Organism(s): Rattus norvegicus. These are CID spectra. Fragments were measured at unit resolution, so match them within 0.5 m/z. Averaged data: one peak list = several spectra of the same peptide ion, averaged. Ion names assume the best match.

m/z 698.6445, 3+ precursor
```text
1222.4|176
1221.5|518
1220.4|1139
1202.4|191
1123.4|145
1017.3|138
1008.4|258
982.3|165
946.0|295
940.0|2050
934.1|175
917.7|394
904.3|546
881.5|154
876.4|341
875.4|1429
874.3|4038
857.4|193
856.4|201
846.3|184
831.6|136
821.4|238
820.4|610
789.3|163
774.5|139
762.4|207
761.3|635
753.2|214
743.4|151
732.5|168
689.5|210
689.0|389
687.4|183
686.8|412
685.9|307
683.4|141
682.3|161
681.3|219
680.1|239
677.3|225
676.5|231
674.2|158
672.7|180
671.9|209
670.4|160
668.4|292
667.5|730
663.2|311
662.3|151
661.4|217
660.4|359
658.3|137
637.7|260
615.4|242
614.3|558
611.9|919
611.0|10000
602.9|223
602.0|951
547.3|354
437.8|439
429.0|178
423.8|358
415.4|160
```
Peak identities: y5 at 547.3, y6 +I at 660.4, y7 +C(cam) at 820.4, y9 +GM at 1008.4, y11 +PD at 1220.4, y11^2 at 611.0, y12^2 +I at 667.5, b6 at 761.3, b7 +I at 874.3, b7^2 at 437.8, b11^2 at 637.7, b16^2 at 946.0, y11-H2O^2 at 602.0, b7-H2O at 856.4, b6 iso1 at 762.4, y7 iso1 at 821.4, b7 iso1 at 875.4, y11 iso1 at 1221.5
Proposed sequence: MEKDEQIPDGMC(cam)IDVEGK 0.99
Elemental formula: C85H140N22O33S3
Bond coverage: 7 of 17
Taxon: Rattus norvegicus
Order not fixed by the main ion series: M1-Q6, P8-D9, G10-M11, D14-E16, G17-K18